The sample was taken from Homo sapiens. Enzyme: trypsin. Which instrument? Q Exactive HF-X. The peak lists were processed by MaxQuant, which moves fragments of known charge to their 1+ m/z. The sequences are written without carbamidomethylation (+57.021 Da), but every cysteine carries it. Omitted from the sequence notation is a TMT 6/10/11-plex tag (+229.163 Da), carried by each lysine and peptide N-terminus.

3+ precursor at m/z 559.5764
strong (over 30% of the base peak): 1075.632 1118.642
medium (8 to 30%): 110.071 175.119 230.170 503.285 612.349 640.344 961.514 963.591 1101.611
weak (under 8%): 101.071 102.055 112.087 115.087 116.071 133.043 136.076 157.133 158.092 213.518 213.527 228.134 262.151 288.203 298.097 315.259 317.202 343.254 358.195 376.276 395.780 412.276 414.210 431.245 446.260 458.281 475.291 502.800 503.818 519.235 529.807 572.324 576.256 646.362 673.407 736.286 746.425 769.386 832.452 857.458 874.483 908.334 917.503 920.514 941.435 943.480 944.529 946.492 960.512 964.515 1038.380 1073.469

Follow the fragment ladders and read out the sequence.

For the precursor at m/z 559.5764 in charge state 3+, the neutral mass is 1675.707 Da.

Stepping through the y ions from the C-terminus, beginning from water plus a proton (19.018):
y1 175.119: +156.101 = R
y2 262.151: +87.032 = S
y4 519.235: +257.084 = a gap that could be C(+57.02) + P, or E + Q
y5 576.256: +57.021 = G
y6 736.286: +160.030 = C(+57.02)
y8 908.334: +172.048 = a gap that could be D + G
Gap between the last y ion and the whole peptide (MH+): 768.38 = an unread stretch

b ladder, starting at 1.007 for a proton, read from the N-terminus:
b1 343.254: +342.247 = L/I with the terminal +229.16
b2 503.285: +160.031 = C(+57.02)
b3 640.344: +137.059 = H
b4 769.386: +129.042 = E
b6 941.435: +172.049 = a gap that could be D + G

These singly charged ions give only part of the sequence: LCHE(172.049 Da)CG(257.084 Da)SR. Leu and Ile weigh the same, so both are written L.

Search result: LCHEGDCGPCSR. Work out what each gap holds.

172.049: GD, 172.048 by calculation
257.084: PC[Carbamidomethyl], 257.083 by calculation
The whole peptide comes to 1675.707 Da, against 1675.707 measured.

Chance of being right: 0.99
Ion assignments:
612.349: a3
175.119: y1
110.071: immonium H
503.285: b2
640.344: b3
230.170: cleaved tag
908.334: y8
736.286: y6
262.151: y2
576.256: y5
769.386: b4
519.235: y4
941.435: b6
343.254: b1
158.092: y1-NH3
475.291: a2
102.055: immonium E
112.087: immonium R-NH3
133.043: immonium C(cam)
315.259: a1